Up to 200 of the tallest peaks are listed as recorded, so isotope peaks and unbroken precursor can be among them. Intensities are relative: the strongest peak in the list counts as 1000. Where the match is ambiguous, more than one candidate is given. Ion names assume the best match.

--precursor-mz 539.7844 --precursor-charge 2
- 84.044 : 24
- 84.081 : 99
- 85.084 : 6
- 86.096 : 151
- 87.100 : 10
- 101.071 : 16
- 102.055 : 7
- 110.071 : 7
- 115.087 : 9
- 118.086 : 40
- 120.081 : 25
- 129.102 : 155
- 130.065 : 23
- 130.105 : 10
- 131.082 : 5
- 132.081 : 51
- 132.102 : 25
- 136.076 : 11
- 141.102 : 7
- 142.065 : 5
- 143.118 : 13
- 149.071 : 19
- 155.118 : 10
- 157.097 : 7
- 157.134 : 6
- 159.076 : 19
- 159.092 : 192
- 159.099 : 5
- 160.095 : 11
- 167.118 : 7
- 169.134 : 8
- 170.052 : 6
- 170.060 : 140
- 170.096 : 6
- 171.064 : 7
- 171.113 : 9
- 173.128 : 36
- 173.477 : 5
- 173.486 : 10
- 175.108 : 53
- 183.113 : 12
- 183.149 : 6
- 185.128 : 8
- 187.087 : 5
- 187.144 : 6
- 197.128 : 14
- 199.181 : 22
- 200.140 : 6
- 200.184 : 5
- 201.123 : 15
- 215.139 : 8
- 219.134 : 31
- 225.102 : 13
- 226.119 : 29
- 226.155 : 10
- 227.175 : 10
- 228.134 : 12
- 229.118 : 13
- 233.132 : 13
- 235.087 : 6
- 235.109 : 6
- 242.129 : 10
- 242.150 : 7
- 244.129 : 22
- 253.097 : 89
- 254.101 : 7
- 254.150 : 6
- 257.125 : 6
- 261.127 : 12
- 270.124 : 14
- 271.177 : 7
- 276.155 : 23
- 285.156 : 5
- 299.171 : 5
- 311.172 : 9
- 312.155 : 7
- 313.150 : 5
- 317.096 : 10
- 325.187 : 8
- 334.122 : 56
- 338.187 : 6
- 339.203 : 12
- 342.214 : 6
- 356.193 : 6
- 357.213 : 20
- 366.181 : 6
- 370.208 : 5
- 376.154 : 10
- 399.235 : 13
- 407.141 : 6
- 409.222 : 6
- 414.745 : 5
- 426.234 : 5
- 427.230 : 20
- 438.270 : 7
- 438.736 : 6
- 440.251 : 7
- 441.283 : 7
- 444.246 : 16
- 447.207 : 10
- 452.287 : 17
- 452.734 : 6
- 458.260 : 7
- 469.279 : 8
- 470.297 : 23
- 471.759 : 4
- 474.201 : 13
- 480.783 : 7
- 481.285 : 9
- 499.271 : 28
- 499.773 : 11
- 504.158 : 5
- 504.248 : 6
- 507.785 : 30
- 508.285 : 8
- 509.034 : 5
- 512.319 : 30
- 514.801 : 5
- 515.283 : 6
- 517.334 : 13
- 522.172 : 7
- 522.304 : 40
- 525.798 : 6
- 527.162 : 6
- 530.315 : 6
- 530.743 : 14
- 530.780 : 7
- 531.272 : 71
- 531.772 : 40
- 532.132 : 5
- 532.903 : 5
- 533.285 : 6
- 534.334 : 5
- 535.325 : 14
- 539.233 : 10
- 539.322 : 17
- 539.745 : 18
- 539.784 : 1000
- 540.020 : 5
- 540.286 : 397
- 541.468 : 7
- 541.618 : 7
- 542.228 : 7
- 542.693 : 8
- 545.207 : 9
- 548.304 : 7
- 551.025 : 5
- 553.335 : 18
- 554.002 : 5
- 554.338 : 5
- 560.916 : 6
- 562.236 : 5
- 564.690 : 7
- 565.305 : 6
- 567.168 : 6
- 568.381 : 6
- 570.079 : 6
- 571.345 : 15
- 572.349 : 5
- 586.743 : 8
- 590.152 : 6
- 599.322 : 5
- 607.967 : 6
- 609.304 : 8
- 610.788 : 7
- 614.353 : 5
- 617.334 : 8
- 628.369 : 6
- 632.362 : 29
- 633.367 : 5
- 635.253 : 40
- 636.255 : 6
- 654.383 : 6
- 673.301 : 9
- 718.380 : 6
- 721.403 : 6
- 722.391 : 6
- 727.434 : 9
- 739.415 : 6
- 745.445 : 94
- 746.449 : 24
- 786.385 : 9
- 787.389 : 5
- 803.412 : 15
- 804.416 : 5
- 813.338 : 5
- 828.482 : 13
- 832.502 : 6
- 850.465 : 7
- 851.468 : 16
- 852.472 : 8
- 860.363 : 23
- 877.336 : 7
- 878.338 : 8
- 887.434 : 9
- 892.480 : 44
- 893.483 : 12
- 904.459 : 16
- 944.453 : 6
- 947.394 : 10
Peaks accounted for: 118.086 (y1) | 175.108 (y2) | 276.155 (y3) | 517.334 (y5) | 632.362 (y6) | 745.445 (y7) | 892.480 (y8) | 334.122 (b2) | 447.207 (b3) | 562.236 (b4) | 803.412 (b6) | 904.459 (b7) | 452.734 (b7 2+) | 157.097 (y2-H2O) | 614.353 (y6-H2O) | 727.434 (y7-H2O) | 828.482 (y8-CH4SO) | 270.124 (b2-CH4SO) | 673.301 (b5-NH3) | 739.415 (b6-CH4SO) | 786.385 (b6-NH3) | 887.434 (b7-NH3) | 944.453 (b8-NH3) | 507.785 (p-CH4SO 2+) | 530.780 (p-H2O 2+) | 531.272 (p-NH3 2+) | 539.784 (p 2+) | 357.213 (LDK internal) | 376.154 (M(+15.99)LD internal) | 458.260 (DKLT internal) | 470.297 (LDKL internal) | 504.248 (M(+15.99)LDK internal) | 84.081 (Imm-K-NH3) | 86.096 (Imm-L/I) | 159.092 (Imm-W) | 85.084 (Imm-K-NH3 isotope) | 87.100 (Imm-L/I isotope) | 160.095 (Imm-W isotope) | 508.285 (p-CH4SO 2+ isotope) | 531.772 (p-NH3 2+ isotope) | 540.286 (p 2+ isotope) | 633.367 (y6 isotope) | 746.449 (y7 isotope) | 787.389 (b6-NH3 isotope) | 804.416 (b6 isotope) | 893.483 (y8 isotope)
Possible peptides:
#1 WM(+15.99)LDKLTGV 99%
Molecular formula: C49H79N11O14S
Monoisotopic mass: 1077.5529 Da
Error: +1.3 ppm
Bonds covered: 7 of 8
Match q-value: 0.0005

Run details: The sample under study is from Homo sapiens. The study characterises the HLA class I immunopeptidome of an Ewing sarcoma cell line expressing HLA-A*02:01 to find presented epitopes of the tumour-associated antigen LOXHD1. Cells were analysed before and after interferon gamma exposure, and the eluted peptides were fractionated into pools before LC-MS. Conditions of this sample: run type: fraction series; strain: SK-N-MC expressing HLA-A*02:01; material: cells; health: Ewing sarcoma; treatment: interferon gamma; dose: 100 IU/mL; time: 24 h; extract: HLA class I peptides (bb7.2 immunoprecipitation); fraction: 10. These are peptides measured without any protease digest. Mass spectrometer: Orbitrap Fusion. Fragmentation method: HCD.